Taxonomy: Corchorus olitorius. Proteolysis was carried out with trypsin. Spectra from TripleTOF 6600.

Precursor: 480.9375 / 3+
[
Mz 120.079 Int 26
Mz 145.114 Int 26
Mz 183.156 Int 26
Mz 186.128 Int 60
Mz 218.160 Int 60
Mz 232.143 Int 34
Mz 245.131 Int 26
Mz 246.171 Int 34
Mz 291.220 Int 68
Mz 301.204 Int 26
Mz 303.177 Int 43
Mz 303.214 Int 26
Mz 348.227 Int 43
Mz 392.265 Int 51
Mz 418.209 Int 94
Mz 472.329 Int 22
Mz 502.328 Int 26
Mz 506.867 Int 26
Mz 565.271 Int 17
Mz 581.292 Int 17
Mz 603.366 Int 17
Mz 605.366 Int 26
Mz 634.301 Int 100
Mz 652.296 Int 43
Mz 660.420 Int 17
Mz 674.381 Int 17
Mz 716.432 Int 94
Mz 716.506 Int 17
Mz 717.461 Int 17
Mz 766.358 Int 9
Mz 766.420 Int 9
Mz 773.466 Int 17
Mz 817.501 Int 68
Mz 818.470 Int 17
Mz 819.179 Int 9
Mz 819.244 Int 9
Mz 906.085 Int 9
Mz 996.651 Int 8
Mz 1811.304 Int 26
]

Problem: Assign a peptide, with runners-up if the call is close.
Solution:
  [iTRAQ4plex]-SADFSLANVTK[iTRAQ4plex] (99%)

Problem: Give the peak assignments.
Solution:
immonium F: 120.079
b1: 232.143
y3^2+: 246.171
y1: 291.220
b2: 303.177
y2: 392.265
b3: 418.209
b4: 565.271
y4: 605.366
b5-H2O: 634.301
b5: 652.296

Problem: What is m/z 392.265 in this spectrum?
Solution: Peak m/z 392.265 -> y2: the last 2 residues (TK), charge 1+.